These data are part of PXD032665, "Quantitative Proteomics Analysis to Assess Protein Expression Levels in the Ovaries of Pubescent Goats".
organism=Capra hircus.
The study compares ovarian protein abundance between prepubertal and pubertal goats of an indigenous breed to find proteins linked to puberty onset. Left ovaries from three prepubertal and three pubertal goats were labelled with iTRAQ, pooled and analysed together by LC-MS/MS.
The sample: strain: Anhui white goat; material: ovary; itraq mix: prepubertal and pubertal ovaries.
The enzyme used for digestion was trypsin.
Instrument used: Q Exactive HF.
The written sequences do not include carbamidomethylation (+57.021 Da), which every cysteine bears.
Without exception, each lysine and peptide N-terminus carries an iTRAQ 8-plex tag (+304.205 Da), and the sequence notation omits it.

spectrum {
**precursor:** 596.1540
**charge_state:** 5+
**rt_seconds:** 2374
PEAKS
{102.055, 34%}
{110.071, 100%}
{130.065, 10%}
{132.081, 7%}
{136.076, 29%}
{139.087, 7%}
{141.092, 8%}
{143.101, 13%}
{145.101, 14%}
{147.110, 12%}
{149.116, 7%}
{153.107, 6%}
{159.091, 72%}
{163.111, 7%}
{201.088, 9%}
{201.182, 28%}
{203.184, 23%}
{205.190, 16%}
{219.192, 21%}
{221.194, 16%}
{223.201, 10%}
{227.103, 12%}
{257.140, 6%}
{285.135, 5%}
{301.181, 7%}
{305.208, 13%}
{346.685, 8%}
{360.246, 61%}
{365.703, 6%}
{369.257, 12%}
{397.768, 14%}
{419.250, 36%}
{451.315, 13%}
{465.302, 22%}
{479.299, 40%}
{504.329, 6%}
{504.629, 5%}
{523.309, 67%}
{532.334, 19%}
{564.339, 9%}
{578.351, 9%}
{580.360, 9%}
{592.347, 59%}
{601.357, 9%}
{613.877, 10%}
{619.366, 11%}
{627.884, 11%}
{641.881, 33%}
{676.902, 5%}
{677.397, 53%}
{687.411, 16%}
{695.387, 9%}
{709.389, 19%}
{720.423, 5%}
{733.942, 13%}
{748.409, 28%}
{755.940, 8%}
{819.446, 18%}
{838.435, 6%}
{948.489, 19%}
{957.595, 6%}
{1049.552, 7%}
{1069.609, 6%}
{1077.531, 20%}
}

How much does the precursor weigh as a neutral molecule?
2975.734 Da, where the mass equals 5 times (m/z − 1.00728).

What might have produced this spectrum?
KGYPEVALHFVKDEK (prob. 0.99)

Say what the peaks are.
110.071 -> imm H, 592.347 -> b5²⁺, 677.397 -> b7²⁺, 479.299 -> b3²⁺, 102.055 -> imm E, 641.881 -> b6²⁺, 136.076 -> imm Y, 687.411 -> y6²⁺, 397.768 -> b2²⁺, 305.208 -> cleaved tag, 451.315 -> y1, 733.942 -> b8²⁺, 369.257 -> b1²⁺, 613.877 -> y5²⁺, 695.387 -> y3, 564.339 -> y4²⁺, 580.360 -> y2, 755.940 -> y7²⁺, 957.595 -> b3